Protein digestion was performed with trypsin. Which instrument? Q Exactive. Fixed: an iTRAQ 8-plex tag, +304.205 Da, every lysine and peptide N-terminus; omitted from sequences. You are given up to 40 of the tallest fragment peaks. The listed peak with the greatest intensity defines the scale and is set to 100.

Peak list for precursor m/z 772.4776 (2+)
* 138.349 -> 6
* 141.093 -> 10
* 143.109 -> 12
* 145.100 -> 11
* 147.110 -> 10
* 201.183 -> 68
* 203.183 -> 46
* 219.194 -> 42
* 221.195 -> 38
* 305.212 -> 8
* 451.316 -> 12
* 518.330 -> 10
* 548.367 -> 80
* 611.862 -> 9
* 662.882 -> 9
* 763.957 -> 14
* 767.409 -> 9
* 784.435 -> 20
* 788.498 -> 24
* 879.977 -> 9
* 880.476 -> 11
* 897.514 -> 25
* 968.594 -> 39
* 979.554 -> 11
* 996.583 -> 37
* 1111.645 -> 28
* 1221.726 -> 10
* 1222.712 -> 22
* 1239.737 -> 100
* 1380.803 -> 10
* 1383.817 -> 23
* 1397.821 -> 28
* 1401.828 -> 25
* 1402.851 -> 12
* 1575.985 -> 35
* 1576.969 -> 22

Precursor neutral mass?
The calculation (m/z − 1.00728) × 2 returns 1542.941 Da.

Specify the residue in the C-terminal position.
Lysine, symbol K.

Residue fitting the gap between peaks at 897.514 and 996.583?
Gap: 99.069 | Match: valine (V) | Residue mass: 99.068

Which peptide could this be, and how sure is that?
1. GRHEIVPK | 98%

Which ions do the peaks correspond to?
451.316 [y1]; 548.367 [y2]; 518.330 [b2]; 784.435 [b4]; 897.514 [b5]; 996.583 [b6]; 767.409 [b4-NH3]; 979.554 [b6-NH3]; 968.594 [a6]; 763.957 [parent-NH3(2+)]; 305.212 [cleaved tag]

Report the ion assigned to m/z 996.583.
The annotation at m/z 996.583 is b6, which stands for the first 6 residues (GRHEIV), charge 1+.